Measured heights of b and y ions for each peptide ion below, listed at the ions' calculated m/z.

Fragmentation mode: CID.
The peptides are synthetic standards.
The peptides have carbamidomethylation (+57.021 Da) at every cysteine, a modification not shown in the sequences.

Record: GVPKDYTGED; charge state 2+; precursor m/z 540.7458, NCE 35
462.701 100 y8 2+
474.227 5 b9 2+
761.383 2 b7
924.395 12 y8
947.447 2 b9

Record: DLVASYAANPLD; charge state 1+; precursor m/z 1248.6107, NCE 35
458.225 5 y4
486.256 2 b5
600.299 11 y6
649.319 10 b6
720.356 29 b7
763.362 11 y7
791.393 40 b8
850.394 13 y8
905.436 100 b9
921.431 18 y9
1002.489 13 b10
1020.500 6 y10
1115.573 57 b11
1133.584 3 y11

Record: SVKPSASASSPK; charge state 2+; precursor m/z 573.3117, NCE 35
244.166 3 y2
315.203 2 b3
416.214 2 y9 2+
480.261 61 y10 2+
499.287 2 b5
647.336 2 y7
734.368 3 y8
831.421 100 y9
902.458 3 b10
959.516 3 y10

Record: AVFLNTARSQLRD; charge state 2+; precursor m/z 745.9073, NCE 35
318.181 9 b3
403.230 5 y3
431.265 2 b4
473.757 3 y8 2+
530.778 3 y9 2+
531.289 3 y4
545.308 2 b5
587.320 6 y10 2+
601.338 2 b11 2+
618.321 15 y5
646.356 3 b6
660.855 5 y11 2+
679.389 100 b12 2+
710.389 5 y12 2+
717.393 5 b7
845.459 2 y7
873.494 11 b8
960.526 3 b9
1060.549 2 y9
1088.585 8 b10
1173.633 5 y10
1201.669 6 b11

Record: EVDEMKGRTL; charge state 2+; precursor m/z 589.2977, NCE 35
229.118 6 b2
233.150 7 y2
344.145 7 b3
353.207 21 y6 2+
389.251 15 y3
395.176 7 b7 2+
417.729 50 y7 2+
446.272 100 y4
473.188 39 b4
475.242 69 y8 2+
523.750 54 b9 2+
524.776 59 y9 2+
574.367 73 y5
604.228 5 b5
705.408 55 y6
732.323 2 b6
789.345 3 b7
834.450 26 y7
945.446 3 b8
949.477 28 y8
1046.494 2 b9

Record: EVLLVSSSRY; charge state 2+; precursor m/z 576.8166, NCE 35
182.081 33 y1
229.118 7 b2
300.143 1 y5 2+
338.182 8 y2
342.202 12 b3
425.214 15 y3
455.286 23 b4
462.761 6 y8 2+
486.280 58 b9 2+
512.246 22 y4
554.355 47 b5
599.278 100 y5
641.387 11 b6
698.347 62 y6
728.419 4 b7
811.431 15 y7
815.451 3 b8
924.515 11 y8
971.552 76 b9

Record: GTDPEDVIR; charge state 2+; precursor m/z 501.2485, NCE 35
159.076 6 b2
175.119 26 y1
274.103 14 b3
288.203 18 y2
316.174 1 y5 2+
364.701 79 y6 2+
371.156 11 b4
387.271 12 y3
422.214 94 y7 2+
472.738 14 y8 2+
615.226 5 b6
631.341 12 y5
714.294 11 b7
728.394 100 y6
827.378 15 b8
843.421 45 y7

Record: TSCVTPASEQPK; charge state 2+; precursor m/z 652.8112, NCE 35
244.166 5 y2
349.118 7 b3
372.224 3 y3
429.222 2 y8 2+
448.186 23 b4
501.267 2 y4
549.234 30 b5
558.771 53 y10 2+
588.299 9 y5
602.287 4 y11 2+
646.286 5 b6
717.324 4 b7
756.389 100 y7
804.356 2 b8
857.436 81 y8
933.398 4 b9
956.505 19 y9
1061.457 8 b10
1116.535 5 y10
1158.510 2 b11

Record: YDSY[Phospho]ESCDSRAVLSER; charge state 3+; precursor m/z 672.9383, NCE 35
279.098 9 b2
366.130 3 b3
391.194 4 y3
415.746 2 y7 2+
459.262 38 y8 2+
504.278 8 y4
516.775 6 y9 2+
596.791 7 y10 2+
603.346 4 y5
609.159 5 b4
640.307 28 y11 2+
704.828 24 y12 2+
707.734 2 b11 2+
738.202 2 b5
757.269 3 b12 2+
813.811 2 b13 2+
825.234 1 b6
826.343 13 y13 2+
830.484 1 y7
869.859 100 y14 2+
917.516 2 y8
921.848 3 b15 2+
927.372 29 y15 2+
1100.292 6 b8

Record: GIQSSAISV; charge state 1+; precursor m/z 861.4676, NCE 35
299.171 2 b3
386.203 2 b4
473.235 3 b5
476.271 2 y5
544.273 36 b6
563.304 5 y6
657.357 100 b7
691.362 7 y7
744.389 61 b8